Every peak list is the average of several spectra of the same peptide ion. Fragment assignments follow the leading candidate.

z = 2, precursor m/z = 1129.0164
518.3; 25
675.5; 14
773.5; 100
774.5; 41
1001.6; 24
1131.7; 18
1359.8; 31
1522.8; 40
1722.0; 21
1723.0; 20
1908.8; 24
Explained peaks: 773.5 y7 | 1001.6 y9 | 1722.0 y15 | 518.3 b5-H2O | 774.5 y7 M+1 | 1723.0 y15 M+1
Best candidate: HPDADSLYVEEIDVGEDTPR (60%)

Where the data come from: The biological material was derived from Zea mays. Peptide fragmentation: HCD. Fragment tolerance: 0.5 m/z.